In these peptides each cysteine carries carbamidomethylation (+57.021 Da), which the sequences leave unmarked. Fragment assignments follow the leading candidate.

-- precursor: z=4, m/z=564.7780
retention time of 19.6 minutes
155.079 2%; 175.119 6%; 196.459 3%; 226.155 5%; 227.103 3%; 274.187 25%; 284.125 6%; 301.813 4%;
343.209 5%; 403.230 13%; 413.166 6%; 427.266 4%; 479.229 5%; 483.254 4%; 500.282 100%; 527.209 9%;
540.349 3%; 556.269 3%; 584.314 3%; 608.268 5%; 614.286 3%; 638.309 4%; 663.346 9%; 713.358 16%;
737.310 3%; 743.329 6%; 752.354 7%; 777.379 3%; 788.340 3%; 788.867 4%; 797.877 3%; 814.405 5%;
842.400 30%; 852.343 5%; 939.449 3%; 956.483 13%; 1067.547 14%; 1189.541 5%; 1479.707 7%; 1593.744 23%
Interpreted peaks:
175.12,y1
274.19,y2
403.23,y3
500.28,y4
663.35,y5
1189.54,y10
479.23,y17++++
343.21,b3
584.31,b6
713.36,b7
842.40,b8
939.45,b9
1067.55,b10
1479.71,b14
1593.74,b15
483.25,y4-NH3
788.87,b15-NH3++
814.41,a8
226.16,int PK
227.10,int EP
284.13,int PGE
413.17,int GEEP
527.21,int PGEEN
First choice: VSRPSGEEPKPGEENYPEVR
Confidence in the match: confident, 99%
Mods: none
Chemical formula: C96H150N28O35
Share of listed intensity explained: 81%
Bonds covered: 12 of 19
Source protein: Probable dipeptidyl-aminopeptidase B (SMACR_05958, A0A8S8ZUQ2)
Taxon: Sordaria macrospora
Cleavage: one end was not made by the enzyme

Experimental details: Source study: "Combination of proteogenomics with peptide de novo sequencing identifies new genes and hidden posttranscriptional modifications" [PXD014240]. The sample was sourced from Sordaria macrospora. Experimental condition: strain: R19027 (wild type); genotype: wild type; genome: PRJNA391581; material: mycelium; time: 7 days; medium: BMM liquid medium; method: trypsin digestion, pH 8. The protein sample was treated with trypsin for digestion.